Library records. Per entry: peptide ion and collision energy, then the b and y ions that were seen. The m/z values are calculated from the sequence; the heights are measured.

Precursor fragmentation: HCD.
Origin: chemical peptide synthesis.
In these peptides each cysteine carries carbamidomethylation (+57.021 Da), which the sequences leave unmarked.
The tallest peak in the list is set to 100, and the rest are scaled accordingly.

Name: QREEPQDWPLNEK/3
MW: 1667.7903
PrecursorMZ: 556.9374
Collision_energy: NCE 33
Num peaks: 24
147.113 20 y1
272.130 4 b4(2+)
276.155 5 y2
285.167 4 b2
300.671 16 y5(2+)
320.656 7 b5(2+)
384.685 4 b6(2+)
390.198 21 y3
414.210 4 b3
442.199 5 b7(2+)
451.224 2 y7(2+)
503.282 11 y4
515.254 10 y8(2+)
535.239 5 b8(2+)
543.252 44 b4
563.780 3 y9(2+)
600.335 100 y5
640.305 10 b5
640.307 10 b10(2+)
768.363 10 b6
786.414 18 y6
883.390 48 b7
901.441 19 y7
1069.470 4 b8

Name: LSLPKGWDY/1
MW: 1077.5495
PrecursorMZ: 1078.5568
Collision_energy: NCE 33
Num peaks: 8
201.123 4 b2
297.108 5 y2
596.377 14 b6
668.304 17 y5
765.357 100 y6
782.456 8 b7
878.441 13 y7
897.483 8 b8

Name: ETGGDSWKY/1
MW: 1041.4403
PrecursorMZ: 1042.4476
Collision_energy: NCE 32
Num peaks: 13
231.098 8 b2
310.176 100 y2
345.140 5 b4
460.167 14 b5
496.255 31 y3
547.199 32 b6
583.287 34 y4
698.314 5 y5
733.279 19 b7
755.336 7 y6
812.357 24 y7
861.374 16 b8
913.405 13 y8